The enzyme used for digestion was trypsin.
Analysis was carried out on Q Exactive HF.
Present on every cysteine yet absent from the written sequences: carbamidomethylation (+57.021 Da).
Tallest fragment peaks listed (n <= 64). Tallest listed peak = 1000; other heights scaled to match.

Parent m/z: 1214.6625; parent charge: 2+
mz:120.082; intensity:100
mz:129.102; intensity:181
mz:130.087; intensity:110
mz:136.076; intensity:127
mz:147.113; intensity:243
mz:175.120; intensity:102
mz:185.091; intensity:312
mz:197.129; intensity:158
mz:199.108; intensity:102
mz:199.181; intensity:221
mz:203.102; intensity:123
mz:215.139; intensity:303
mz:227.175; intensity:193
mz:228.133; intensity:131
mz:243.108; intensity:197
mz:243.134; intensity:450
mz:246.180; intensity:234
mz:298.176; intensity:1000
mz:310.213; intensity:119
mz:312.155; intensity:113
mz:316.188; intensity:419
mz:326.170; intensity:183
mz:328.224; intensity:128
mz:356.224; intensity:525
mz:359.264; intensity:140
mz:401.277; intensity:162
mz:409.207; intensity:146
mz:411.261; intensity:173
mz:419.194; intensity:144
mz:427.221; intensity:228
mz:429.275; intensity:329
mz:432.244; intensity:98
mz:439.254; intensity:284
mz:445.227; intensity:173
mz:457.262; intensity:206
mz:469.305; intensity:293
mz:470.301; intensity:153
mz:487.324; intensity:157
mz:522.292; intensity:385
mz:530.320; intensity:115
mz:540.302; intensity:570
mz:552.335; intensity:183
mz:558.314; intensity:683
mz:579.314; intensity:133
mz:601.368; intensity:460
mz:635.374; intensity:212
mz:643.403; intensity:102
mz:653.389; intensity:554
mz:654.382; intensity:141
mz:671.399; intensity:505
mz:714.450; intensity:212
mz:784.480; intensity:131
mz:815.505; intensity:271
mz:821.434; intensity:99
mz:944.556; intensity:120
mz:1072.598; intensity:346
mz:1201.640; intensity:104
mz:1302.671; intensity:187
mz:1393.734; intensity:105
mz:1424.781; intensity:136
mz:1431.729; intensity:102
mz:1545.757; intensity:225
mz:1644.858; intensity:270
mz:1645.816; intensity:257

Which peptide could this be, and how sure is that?
  TTLIELIVNETEGAETLNQLVK (0.99)

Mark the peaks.
129.102 y1-H2O+; 130.087 y1-NH3+; 147.113 y1+; 185.091 b2-H2O+; 197.129 internal TL-H2O; 199.181 internal LI-CO; 203.102 b2+; 215.139 internal TL; 227.175 internal LI; 228.133 internal LN; 243.108 internal NQ; 243.134 internal IE; 246.180 y2+; 298.176 b3-H2O+; 310.213 internal TLI-H2O; 316.188 b3+; 328.224 internal TLI; 359.264 y3+; 401.277 a4+; 411.261 b4-H2O+; 429.275 b4+; 457.262 internal TLIE; 469.305 internal LIEL; 470.301 y4-NH3+; 487.324 y4+; 530.320 a5+; 540.302 b5-H2O+; 558.314 b5+; 601.368 y5+; 643.403 a6+; 653.389 b6-H2O+; 671.399 b6+; 714.450 y6+; 784.480 b7+; 815.505 y7+; 944.556 y8+; 1072.598 y10+; 1201.640 y11+; 1302.671 y12+; 1431.729 y13+; 1545.757 y14+; 1644.858 y15+

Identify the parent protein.
2-succinyl-5-enolpyruvyl-6-hydroxy-3-cyclohexene-1-carboxylate synthase (menD, B4EZ42, Proteus mirabilis), residues 531 to 552.